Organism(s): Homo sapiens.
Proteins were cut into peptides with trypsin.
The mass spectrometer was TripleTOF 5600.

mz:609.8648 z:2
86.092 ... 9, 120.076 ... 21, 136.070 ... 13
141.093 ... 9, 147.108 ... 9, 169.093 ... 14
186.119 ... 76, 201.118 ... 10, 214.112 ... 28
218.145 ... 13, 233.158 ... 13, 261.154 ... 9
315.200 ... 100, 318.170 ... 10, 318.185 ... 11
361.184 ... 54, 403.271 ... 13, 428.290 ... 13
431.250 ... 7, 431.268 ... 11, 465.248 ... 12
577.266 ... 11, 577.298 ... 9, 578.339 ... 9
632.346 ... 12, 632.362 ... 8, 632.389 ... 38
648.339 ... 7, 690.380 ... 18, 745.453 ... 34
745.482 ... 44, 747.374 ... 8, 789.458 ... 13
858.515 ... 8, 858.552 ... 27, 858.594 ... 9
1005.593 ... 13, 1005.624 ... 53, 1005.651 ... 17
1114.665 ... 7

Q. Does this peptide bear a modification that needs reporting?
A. No, there is none to report.

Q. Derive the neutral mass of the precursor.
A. The calculation (m/z − 1.00728) × 2 returns 1217.715 Da.

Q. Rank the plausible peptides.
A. NVFLLGFIPAK
ID confidence: 0.99
Lower-ranked matches: none in contention

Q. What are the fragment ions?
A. 315.200 y3+, 318.185 int(LGF), 361.184 b3+, 428.290 y4+, 431.268 int(FLLG), 632.389 y6+, 745.453 y7+, 858.552 y8+, 1005.624 y9+

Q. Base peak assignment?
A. m/z 315.200 = y3+; the last 3 residues (PAK), charge 1+.

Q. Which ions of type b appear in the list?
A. b3.

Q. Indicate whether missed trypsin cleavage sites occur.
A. None present.